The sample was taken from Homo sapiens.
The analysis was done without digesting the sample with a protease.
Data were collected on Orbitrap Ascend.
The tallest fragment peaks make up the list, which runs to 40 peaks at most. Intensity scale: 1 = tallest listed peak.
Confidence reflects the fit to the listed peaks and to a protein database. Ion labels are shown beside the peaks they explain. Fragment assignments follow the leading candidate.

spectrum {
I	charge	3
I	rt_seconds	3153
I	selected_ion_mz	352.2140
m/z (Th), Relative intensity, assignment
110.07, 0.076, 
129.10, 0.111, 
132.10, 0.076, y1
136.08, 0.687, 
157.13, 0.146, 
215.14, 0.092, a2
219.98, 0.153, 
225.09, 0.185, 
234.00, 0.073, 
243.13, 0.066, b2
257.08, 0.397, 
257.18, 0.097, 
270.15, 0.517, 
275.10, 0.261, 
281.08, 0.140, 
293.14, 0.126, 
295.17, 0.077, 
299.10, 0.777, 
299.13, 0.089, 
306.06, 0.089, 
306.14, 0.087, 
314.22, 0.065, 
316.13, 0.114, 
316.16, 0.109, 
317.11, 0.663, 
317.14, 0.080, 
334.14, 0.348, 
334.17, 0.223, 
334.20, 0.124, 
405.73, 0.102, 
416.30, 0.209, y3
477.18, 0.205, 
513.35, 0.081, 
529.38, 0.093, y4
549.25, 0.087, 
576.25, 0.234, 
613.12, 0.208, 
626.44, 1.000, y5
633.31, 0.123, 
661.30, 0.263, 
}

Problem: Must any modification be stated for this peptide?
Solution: No modification to report.

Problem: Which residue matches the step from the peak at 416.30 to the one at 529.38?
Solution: Measured gap 113.08 versus residue mass 113.08: a match to leucine or isoleucine (L/I).

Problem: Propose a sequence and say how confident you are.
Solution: LEADPIKRI
Probability correct: 0.99

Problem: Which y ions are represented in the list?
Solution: y1, y3, y4 and y5.

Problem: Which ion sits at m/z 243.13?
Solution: The signal at m/z 243.13 corresponds to b2, namely the first 2 residues (LE), charge 1+.